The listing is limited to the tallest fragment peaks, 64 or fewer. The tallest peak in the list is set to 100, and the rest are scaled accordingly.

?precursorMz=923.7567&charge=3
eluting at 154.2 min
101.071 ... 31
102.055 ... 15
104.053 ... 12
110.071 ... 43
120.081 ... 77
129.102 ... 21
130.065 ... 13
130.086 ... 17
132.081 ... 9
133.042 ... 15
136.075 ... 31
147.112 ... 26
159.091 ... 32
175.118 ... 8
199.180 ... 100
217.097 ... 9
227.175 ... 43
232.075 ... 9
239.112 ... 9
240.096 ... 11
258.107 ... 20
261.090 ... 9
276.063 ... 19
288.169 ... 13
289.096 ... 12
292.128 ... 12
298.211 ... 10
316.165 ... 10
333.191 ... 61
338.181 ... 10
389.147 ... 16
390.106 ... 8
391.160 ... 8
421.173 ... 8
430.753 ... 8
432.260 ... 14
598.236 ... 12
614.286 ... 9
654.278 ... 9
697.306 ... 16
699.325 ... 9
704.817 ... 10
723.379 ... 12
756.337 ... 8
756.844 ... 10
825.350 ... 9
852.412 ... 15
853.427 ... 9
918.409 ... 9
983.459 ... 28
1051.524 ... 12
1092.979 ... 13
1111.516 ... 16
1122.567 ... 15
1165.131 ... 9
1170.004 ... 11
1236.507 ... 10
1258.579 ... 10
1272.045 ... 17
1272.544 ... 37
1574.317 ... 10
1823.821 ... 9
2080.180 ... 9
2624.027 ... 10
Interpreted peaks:
m/z 147.112: y1 +K
m/z 333.191: y2 +W
m/z 432.260: y3 +V
m/z 723.379: y5 +QY
m/z 852.412: y6 +E
m/z 983.459: y7 +M
m/z 1111.516: y8 +Q
m/z 1258.579: y9 +F
m/z 1272.045: y21 2+
m/z 227.175: b2 +LL
m/z 298.211: b3 +A
m/z 1051.524: b10
m/z 1122.567: b11 +A
m/z 756.337: b14 2+ +NC[+57.0215]D
m/z 129.102: y1-H2O
m/z 130.086: y1-NH3
m/z 316.165: y2-NH3
m/z 199.180: a2
m/z 232.075: int. AC[+57.0215]
m/z 239.112: int. TH
m/z 240.096: int. EQ-H2O
m/z 258.107: int. EQ
m/z 261.090: int. ME
m/z 276.063: int. C[+57.0215]D
m/z 289.096: int. C[+57.0215]Q
m/z 292.128: int. QY
m/z 338.181: int. THV
m/z 389.147: int. QME
m/z 390.106: int. NC[+57.0215]D
m/z 391.160: int. DFQ
m/z 101.071: imm Q
m/z 102.055: imm E
m/z 104.053: imm M
m/z 110.071: imm H
m/z 120.081: imm F
m/z 133.042: imm C(cam)
m/z 136.075: imm Y
m/z 159.091: imm W
m/z 756.844: b14 2+ isotope
m/z 1272.544: y21 2+ isotope
Sequence: LLAC[+57.0215]QTHVGAANC[+57.0215]DFQMEQYVWK 0.99
Theoretical neutral mass: 2768.2509 Da
Explained intensity: 79%
Neutral mass: 2768.248 Da

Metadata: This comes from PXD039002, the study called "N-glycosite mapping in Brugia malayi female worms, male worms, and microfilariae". Organism: Brugia malayi. Sample conditions: material: whole worms; time: adult male; treatment: PNGase F deglycosylation in 18O water; extract: total tryptic peptides (no enrichment). Proteins were subjected to digestion with trypsin. MS/MS acquired on Q Exactive.